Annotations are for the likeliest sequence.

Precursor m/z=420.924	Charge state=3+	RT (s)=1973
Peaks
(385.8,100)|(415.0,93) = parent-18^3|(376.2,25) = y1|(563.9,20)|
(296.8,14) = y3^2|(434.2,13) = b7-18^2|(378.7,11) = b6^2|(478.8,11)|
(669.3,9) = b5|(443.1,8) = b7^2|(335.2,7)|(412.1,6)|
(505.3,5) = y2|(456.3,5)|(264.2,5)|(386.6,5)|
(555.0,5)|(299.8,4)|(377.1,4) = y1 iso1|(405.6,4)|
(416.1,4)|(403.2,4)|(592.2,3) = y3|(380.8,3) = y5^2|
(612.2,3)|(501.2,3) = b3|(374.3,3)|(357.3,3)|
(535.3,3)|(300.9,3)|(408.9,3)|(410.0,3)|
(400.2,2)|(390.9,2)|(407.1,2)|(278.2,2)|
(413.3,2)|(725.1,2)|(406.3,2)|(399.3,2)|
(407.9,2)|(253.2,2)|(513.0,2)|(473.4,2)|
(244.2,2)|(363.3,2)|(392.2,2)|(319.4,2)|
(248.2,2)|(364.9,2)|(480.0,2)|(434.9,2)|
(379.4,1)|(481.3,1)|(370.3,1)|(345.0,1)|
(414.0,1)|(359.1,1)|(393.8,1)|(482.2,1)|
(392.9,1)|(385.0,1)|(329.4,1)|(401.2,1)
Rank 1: [TMT6plex]-ASLPASEK[TMT6plex]
Probability correct: 0.95
Molecular formula: C50[13C]8H99N11[15N]2O17
Share of listed intensity explained: 43%
Bonds covered: 4 of 7
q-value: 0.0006
Protein: G protein-regulated inducer of neurite outgrowth 1 (Gprin1, Q3UNH4)
Protein's organism: Mus musculus
Neutral mass: 1259.750 Da

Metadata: organism=Mus musculus. enzyme=trypsin. Fragmented by CID. Fragment masses are of low resolution, good to about 0.5 m/z.